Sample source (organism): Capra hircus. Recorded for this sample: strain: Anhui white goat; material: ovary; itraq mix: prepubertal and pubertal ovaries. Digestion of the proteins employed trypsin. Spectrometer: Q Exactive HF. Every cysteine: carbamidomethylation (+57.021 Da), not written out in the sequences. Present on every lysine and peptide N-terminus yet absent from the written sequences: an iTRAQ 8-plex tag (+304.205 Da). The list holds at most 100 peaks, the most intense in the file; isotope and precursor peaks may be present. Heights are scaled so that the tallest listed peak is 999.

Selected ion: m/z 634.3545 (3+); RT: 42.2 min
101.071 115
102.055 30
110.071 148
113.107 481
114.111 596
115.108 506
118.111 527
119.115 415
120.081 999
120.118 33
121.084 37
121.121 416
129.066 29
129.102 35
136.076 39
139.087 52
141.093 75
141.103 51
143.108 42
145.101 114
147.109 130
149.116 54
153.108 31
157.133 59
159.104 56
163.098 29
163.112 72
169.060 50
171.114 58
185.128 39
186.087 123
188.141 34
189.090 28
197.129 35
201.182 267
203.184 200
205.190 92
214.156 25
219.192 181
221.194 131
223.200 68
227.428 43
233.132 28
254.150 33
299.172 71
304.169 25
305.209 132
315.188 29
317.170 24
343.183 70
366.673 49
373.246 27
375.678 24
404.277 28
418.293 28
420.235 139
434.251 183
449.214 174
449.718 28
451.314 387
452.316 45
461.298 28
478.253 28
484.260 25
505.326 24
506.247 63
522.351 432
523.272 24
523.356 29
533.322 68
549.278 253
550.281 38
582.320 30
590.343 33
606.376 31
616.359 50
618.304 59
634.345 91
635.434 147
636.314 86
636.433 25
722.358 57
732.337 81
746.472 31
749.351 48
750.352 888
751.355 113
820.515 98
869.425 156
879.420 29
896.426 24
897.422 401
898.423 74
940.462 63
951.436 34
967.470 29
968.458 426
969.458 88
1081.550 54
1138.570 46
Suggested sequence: EDSNFALGQLAK (almost certain)
Mods: only the fixed ones; Cleavages seen: 10 of 11; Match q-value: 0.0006; Protein match: DIS3-like exonuclease 2 (DIS3L2, A0A8C2N9K9); Location: 310-321; Organism: Capra hircus; Observed mass: 1900.042 Da
Labelled peaks: 101.071: imm(Q); 102.055: imm(E); 113.107: reporter ion; 114.111: reporter ion; 115.108: reporter ion; 118.111: reporter ion; 119.115: reporter ion; 120.118: reporter ion; 121.121: reporter ion; 157.133: internal-AL-CO; 171.114: internal-LG; 185.128: internal-AL; 186.087: internal-GQ; 299.172: internal-LGQ; 305.209: tag ion; 434.251: b1; 451.314: y1; 452.316: y1 iso1; 505.326: y2-NH3; 522.351: y2; 523.356: y2 iso1; 549.278: b2; 550.281: b2 iso1; 618.304: b3-H2O; 636.314: b3; 722.358: a4; 732.337: b4-H2O; 746.472: y4-NH3; 750.352: b4; 751.355: b4 iso1; 820.515: y5; 869.425: a5; 879.420: b5-H2O; 897.422: b5; 898.423: b5 iso1; 940.462: a6; 951.436: b6-NH3; 968.458: b6; 969.458: b6 iso1; 1081.550: b7; 1138.570: b8